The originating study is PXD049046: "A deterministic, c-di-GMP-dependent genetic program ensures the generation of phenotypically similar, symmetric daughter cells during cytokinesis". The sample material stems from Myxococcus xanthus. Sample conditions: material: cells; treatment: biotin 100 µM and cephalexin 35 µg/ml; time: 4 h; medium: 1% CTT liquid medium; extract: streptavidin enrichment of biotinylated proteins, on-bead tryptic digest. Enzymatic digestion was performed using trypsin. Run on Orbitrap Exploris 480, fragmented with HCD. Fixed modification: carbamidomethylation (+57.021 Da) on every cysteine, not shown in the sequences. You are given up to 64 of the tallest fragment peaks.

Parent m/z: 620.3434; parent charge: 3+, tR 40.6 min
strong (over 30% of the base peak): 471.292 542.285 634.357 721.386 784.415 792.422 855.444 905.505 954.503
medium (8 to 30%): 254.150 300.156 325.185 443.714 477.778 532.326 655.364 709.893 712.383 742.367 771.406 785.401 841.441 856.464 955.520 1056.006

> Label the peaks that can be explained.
[(254.15, "int. PGV"), (300.16, "int. ELG"), (325.19, "int. PGVA"), (471.29, "y5"), (542.29, "b5"), (634.36, "y6"), (655.36, "b6"), (721.39, "y7"), (784.42, "b7"), (792.42, "y8"), (855.44, "b8"), (905.51, "y9"), (954.50, "b9")]

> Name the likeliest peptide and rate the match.
IELGEIEAVLASYPGVAK 99%

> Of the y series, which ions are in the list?
y5, y6, y7, y8 and y9.

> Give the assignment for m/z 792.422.
The ion at m/z 792.422 is y8, corresponding to the last 8 residues (ASYPGVAK), charge 1+.

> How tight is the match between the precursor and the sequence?
Calculation gives m/z 620.3435, hence an error of -0.2 ppm.